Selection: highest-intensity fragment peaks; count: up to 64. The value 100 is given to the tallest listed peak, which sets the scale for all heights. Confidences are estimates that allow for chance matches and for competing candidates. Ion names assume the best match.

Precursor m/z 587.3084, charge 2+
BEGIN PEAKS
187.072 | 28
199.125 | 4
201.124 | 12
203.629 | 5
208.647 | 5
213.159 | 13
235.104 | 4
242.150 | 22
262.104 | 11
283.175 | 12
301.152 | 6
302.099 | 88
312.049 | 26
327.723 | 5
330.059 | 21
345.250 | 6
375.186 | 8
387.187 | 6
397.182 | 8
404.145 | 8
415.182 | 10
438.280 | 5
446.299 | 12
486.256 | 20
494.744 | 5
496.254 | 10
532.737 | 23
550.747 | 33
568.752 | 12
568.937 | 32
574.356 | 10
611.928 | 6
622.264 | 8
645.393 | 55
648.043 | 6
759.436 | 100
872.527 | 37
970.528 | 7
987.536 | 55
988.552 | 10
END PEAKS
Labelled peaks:
ion	m/z
y3 +VVK	345.25
y4 +T	446.30
y5 +Q	574.36
y6 +A	645.39
y7 +N	759.44
y8 +L	872.53
b2 +N[Deamidated]A	187.07
b3 +D	302.10
b4 +L	415.18
y9-NH3	970.53
a4	387.19
TV internal	201.12
AQT internal	301.15
Shortlist:
- N[Deamidated]ADLNAQTVVK (high)
PTMs: deamidation on N1
Theoretical neutral mass: 1172.6037 Da
Bonds covered: 7 of 10
From protein: Protein PRRC2C (PRRC2C, Q9Y520)
Protein positions: 1516-1526

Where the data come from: The sample comes from Homo sapiens. Sample conditions: run type: fraction series; material: cell lysate tryptic digest; method: 2D SCX-RP UHPLC-MS/MS, long gradients; fraction: SCX 5 mM salt step. Protease for the digest: trypsin. Fragmentation by HCD.